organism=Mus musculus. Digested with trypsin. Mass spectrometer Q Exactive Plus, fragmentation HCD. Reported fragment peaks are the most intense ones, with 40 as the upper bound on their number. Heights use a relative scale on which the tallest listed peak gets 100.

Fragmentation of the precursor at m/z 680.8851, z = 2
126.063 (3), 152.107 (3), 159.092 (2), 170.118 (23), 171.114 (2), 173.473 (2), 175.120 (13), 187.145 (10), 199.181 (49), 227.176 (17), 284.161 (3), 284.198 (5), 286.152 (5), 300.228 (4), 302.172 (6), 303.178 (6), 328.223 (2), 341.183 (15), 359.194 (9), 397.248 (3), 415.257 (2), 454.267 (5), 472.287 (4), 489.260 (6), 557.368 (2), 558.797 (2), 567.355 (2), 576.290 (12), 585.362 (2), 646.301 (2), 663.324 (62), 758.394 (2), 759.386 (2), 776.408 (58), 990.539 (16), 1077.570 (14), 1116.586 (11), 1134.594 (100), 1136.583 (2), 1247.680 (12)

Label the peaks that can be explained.
175.120: y1 +R
303.178: y2 +Q
489.260: y3 +W
576.290: y4 +S
663.324: y5 +S
776.408: y6 +L
990.539: y7 +K(+86.04)
1077.570: y8 +S
1134.594: y9 +G
1247.680: y10 +L
227.176: b2 +IL
284.198: b3 +G
585.362: b5 +SK(+86.04)
286.152: y2-NH3
646.301: y5-NH3
758.394: y6-H2O
759.386: y6-NH3
1116.586: y9-H2O
558.797: y9-H2O++
567.355: b5-H2O
199.181: a2
557.368: a5
171.114: int(LG)
284.161: int(SK(+86.04)-H2O)
300.228: int(K(+86.04)L-CO)
302.172: int(SK(+86.04))
328.223: int(K(+86.04)L)
341.183: int(GSK(+86.04)-H2O)
359.194: int(GSK(+86.04))
397.248: int(SK(+86.04)L-H2O)
415.257: int(SK(+86.04)L)
159.092: imm W

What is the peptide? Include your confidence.
#1 ILGSK(+86.04)LSSWQR | 90%